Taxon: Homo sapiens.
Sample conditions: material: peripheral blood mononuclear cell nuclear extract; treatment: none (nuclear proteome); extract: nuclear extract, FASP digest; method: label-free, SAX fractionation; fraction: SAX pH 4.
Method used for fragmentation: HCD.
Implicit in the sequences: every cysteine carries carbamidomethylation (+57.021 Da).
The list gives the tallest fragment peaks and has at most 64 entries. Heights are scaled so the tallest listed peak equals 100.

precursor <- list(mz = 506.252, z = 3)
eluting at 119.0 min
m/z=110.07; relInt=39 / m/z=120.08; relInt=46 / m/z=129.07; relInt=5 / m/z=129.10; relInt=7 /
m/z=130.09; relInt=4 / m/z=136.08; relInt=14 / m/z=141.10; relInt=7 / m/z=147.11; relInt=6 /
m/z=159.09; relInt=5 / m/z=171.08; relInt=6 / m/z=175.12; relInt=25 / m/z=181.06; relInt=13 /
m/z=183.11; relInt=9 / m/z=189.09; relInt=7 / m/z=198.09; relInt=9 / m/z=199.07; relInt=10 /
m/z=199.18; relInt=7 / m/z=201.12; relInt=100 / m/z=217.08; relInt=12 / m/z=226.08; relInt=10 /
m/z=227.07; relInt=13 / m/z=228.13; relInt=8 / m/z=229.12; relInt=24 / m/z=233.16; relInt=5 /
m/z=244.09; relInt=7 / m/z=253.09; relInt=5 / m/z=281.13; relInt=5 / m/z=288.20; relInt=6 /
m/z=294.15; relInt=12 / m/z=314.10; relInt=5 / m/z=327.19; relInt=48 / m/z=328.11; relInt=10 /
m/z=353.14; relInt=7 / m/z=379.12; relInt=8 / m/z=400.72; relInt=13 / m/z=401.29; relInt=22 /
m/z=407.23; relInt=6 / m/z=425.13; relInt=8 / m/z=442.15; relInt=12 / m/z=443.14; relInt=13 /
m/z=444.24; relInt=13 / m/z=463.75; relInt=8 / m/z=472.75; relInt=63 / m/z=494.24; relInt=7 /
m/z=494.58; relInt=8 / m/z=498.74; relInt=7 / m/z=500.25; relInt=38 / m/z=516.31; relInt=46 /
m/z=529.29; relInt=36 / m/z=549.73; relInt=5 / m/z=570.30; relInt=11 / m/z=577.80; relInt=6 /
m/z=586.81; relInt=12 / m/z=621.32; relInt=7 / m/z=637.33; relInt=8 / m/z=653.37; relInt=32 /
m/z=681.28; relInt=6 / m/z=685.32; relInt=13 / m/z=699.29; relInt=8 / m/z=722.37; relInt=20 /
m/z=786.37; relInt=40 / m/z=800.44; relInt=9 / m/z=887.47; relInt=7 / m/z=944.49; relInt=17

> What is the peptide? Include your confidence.
QDTDLGSFHDLLR
Est. probability: 0.99

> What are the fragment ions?
int(DL-CO) at 201.12; y8++ at 472.75; y5++ at 327.19; y4 at 516.31; immonium F at 120.08; immonium H at 110.07; precursor-H2O+++ at 500.25; y9++ at 529.29; y5 at 653.37; y1 at 175.12; int(DL) at 229.12; y3 at 401.29; y8 at 944.49; y6++ at 400.72; y7++ at 444.24; b4-NH3 at 443.14; b2-NH3 at 227.07; b4-H2O at 442.15; int(DT) at 217.08; y10++ at 586.81; b3-NH3 at 328.11; b2-H2O at 226.08; int(DT-H2O) at 199.07; y6 at 800.44; b7-H2O at 699.29; y11++ at 637.33; y8-H2O++ at 463.75; y7 at 887.47; int(DT-CO) at 189.09; b2 at 244.09; y10-H2O++ at 577.80; y2 at 288.20; b10-H2O++ at 549.73; int(HD) at 253.09

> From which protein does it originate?
General transcription factor 3C polypeptide 2 (GTF3C2, Q8WUA4), residues 799 to 811.

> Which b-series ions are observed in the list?
b2.